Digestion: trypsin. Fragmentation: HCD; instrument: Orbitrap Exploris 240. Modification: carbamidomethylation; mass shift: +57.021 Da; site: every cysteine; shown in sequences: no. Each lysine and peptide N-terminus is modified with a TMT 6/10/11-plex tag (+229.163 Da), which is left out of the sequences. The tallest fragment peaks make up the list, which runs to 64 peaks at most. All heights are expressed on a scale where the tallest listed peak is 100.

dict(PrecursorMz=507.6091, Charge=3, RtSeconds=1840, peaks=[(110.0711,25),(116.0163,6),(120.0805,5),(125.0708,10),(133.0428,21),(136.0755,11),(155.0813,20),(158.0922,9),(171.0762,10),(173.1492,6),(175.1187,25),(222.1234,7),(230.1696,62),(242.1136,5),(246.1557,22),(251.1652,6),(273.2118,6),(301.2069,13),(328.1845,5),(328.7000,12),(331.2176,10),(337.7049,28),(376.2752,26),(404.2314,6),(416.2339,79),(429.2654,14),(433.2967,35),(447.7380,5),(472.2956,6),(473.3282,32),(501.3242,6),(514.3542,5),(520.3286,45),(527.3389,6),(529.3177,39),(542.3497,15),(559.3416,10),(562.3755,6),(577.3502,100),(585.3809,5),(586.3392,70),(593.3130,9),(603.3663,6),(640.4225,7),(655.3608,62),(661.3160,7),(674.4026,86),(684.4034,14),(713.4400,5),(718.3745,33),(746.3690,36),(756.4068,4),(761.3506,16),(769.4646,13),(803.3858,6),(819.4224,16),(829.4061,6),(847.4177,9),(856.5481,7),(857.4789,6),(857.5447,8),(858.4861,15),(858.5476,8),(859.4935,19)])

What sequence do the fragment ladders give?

Since the precursor at m/z 507.6091 has charge 3+, its neutral mass is 1519.805 Da.

y series read C-terminus first; origin at water plus a proton (19.018):
y1 376.2752: +357.2574 = K(+229.16)
y2 433.2967: +57.0215 = G
y3 520.3286: +87.0319 = S
y4 577.3502: +57.0216 = G
y5 674.4026: +97.0524 = P
From the end of the y ladder to the whole peptide (MH+): 846.41 = a gap (residues unknown)

b series, N-terminal end first, starting from the mass of a proton (1.007):
b1 301.2069: +300.1996 = A with the terminal +229.16
b2 416.2339: +115.0270 = D
b3 529.3177: +113.0838 = L/I
b4 586.3392: +57.0215 = G
b5 746.3690: +160.0298 = C(+57.02)
b6 847.4177: +101.0487 = T

The spectrum is assigned to ADIGCTPGSGK, calculated mass 1519.807 Da. The mass differences alone cannot distinguish L from I.

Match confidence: confident, 99%
Peak assignments: 133.0428 is imm C(cam); 155.0813 is int PG; 230.1696 is cleaved tag; 242.1136 is int PGS; 273.2118 is a_1; 301.2069 is b_1; 328.7000 is y_5-18^2; 337.7049 is y_5^2; 376.2752 is y_1; 416.2339 is b_2; 433.2967 is y_2; 501.3242 is a_3; 520.3286 is y_3; 529.3177 is b_3; 559.3416 is y_4-18; 577.3502 is y_4; 586.3392 is b_4; 674.4026 is y_5; 718.3745 is a_5; 746.3690 is b_5; 819.4224 is a_6; 829.4061 is b_6-18; 847.4177 is b_6